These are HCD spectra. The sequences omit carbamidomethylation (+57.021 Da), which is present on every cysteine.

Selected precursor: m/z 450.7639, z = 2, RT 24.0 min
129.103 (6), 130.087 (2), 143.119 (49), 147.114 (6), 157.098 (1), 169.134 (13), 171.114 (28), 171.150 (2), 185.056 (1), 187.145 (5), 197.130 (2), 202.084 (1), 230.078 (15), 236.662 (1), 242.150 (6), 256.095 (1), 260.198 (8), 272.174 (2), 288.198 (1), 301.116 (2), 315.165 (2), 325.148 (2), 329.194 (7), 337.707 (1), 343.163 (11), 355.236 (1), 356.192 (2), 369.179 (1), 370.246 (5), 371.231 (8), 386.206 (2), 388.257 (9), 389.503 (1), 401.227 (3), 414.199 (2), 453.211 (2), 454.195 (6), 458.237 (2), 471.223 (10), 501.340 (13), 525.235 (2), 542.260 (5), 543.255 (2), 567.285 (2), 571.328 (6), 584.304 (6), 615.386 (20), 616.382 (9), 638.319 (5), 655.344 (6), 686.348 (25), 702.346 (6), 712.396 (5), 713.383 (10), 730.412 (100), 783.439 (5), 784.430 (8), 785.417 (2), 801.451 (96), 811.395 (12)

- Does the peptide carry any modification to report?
  Yes. Mods: deamidation on N3.

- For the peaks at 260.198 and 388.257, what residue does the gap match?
  Between the peaks lies a gap of 128.059, matching glutamine (Q), for which the residue mass is 128.059.

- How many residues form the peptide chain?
  It contains 8 residues.

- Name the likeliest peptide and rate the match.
  VAN[Deamidated]NLQLK [very strong, 98%]

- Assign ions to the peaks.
  y1-H2O at 129.103, y1-NH3 at 130.087, a2 at 143.119, y1 at 147.114, b2 at 171.114, int(N[Deamidated]N-CO) at 202.084, int(N[Deamidated]N) at 230.078, int(LQ) at 242.150, y2 at 260.198, int(AN[Deamidated]N) at 301.116, int(N[Deamidated]NL) at 343.163, int(LQL) at 355.236, int(NLQ) at 356.192, y3-H2O at 370.246, y3-NH3 at 371.231, y3 at 388.257, y7++ at 401.227, int(AN[Deamidated]NL) at 414.199, int(N[Deamidated]NLQ) at 471.223, y4 at 501.340, y5 at 615.386, y6-NH3 at 713.383, y6 at 730.412, y7-NH3 at 784.430, y7 at 801.451

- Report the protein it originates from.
  BLOC-1-related complex subunit 6 (BORCS6, Q96GS4), residues 217 to 224.

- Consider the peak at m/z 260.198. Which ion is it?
  The ion y2 accounts for m/z 260.198: the last 2 residues (LK), charge 1+.

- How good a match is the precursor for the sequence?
  Taking 450.7611 as the calculated m/z, the error equals +6.2 ppm.

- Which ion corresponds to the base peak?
  m/z 730.412: y6, the last 6 residues (NNLQLK), charge 1+.